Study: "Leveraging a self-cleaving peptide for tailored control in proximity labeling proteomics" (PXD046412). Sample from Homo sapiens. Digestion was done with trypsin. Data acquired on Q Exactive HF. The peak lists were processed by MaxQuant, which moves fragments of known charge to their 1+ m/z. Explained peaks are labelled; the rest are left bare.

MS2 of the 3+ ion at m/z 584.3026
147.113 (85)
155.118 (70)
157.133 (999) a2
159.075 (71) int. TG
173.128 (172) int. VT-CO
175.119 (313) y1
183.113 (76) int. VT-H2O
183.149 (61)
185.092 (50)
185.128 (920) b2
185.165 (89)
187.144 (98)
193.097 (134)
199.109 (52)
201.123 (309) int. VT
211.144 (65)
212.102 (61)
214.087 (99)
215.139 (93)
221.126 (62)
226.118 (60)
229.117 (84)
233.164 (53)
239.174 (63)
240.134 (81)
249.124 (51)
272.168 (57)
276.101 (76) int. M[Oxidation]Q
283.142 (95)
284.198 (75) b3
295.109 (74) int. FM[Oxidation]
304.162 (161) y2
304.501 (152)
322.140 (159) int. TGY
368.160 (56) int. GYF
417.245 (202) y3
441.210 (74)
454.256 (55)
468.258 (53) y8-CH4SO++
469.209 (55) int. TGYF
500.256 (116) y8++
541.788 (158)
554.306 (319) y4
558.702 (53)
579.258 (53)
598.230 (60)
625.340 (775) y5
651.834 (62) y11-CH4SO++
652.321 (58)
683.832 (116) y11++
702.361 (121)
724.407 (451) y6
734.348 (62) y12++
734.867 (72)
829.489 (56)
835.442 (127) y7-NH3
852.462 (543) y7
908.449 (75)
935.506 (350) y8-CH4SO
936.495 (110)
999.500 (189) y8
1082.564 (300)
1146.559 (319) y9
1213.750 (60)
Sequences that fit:
* ALVTGYFM[Oxidation]QVAHLER 0.99
Modifications: oxidation on M8; Molecular formula: C79H123N21O22S; Theoretical neutral mass: 1749.8872 Da; Species: Homo sapiens; Measured neutral mass: 1749.886 Da